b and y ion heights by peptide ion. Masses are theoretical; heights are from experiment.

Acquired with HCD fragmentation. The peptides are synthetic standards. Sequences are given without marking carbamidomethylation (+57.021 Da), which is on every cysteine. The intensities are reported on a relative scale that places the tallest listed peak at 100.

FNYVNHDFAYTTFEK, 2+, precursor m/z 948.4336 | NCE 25
• 147.113: 20 (y1)
• 262.119: 63 (b2)
• 276.155: 16 (y2)
• 423.224: 24 (y3)
• 425.182: 69 (b3)
• 524.250: 20 (b4)
• 625.319: 23 (y5)
• 686.812: 15 (y11++)
• 736.346: 20 (y12++)
• 775.352: 14 (b6)
• 788.383: 20 (y6)
• 817.878: 100 (y13++)
• 890.379: 19 (b7)
• 1006.488: 17 (y8)
• 1121.515: 51 (y9)
• 1258.574: 45 (y10)
• 1271.548: 41 (b10)
• 1372.596: 100 (b11)
• 1372.617: 100 (y11)
• 1471.685: 14 (y12)
• 1620.712: 14 (b13)
• 1634.749: 14 (y13)

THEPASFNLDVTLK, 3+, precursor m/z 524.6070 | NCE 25
• 147.113: 10 (y1)
• 230.660: 1 (y4++)
• 233.108: 4 (b4++)
• 239.114: 12 (b2)
• 260.197: 7 (y2)
• 268.627: 2 (b5++)
• 288.174: 1 (y5++)
• 312.143: 9 (b6++)
• 344.716: 10 (y6++)
• 361.245: 17 (y3)
• 368.156: 34 (b3)
• 385.677: 8 (b7++)
• 401.737: 10 (y7++)
• 442.698: 14 (b8++)
• 460.313: 31 (y4)
• 465.209: 11 (b4)
• 475.271: 12 (y8++)
• 499.241: 9 (b9++)
• 518.787: 2 (y9++)
• 536.246: 42 (b5)
• 556.754: 3 (b10++)
• 575.340: 100 (y5)
• 602.832: 1 (y11++)
• 623.278: 74 (b6)
• 656.812: 2 (b12++)
• 667.354: 1 (y12++)
• 688.424: 67 (y6)
• 735.883: 1 (y13++)
• 770.347: 29 (b7)
• 802.467: 82 (y7)
• 884.390: 33 (b8)
• 949.535: 8 (y8)
• 997.474: 1 (b9)
• 1036.567: 3 (y9)
• 1112.501: 2 (b10)

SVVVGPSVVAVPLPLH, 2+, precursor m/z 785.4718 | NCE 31
• 156.077: 19 (y1)
• 187.108: 53 (b2)
• 269.161: 2 (y2)
• 286.176: 91 (b3)
• 366.214: 68 (y3)
• 385.245: 11 (b4)
• 442.266: 7 (b5)
• 479.298: 4 (y4)
• 539.319: 5 (b6)
• 564.842: 8 (y11++)
• 576.350: 100 (y5)
• 593.353: 5 (y12++)
• 626.351: 1 (b7)
• 642.887: 2 (y13++)
• 675.419: 15 (y6)
• 692.422: 2 (y14++)
• 725.419: 1 (b8)
• 746.456: 19 (y7)
• 824.488: 1 (b9)
• 845.524: 24 (y8)
• 895.525: 1 (b10)
• 944.593: 5 (y9)
• 994.593: 1 (b11)
• 1031.625: 4 (y10)
• 1128.678: 25 (y11)
• 1185.699: 33 (y12)
• 1284.767: 9 (y13)
• 1383.836: 2 (y14)

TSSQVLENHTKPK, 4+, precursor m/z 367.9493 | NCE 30
• 147.113: 16 (y1)
• 189.087: 60 (b2)
• 244.166: 88 (y2)
• 305.687: 13 (y5++)
• 362.709: 30 (y6++)
• 372.261: 21 (y3)
• 404.178: 36 (b4)
• 409.211: 25 (b11+++)
• 427.230: 60 (y7++)
• 473.308: 34 (y4)
• 483.772: 100 (y8++)
• 533.306: 14 (y9++)
• 724.410: 24 (y6)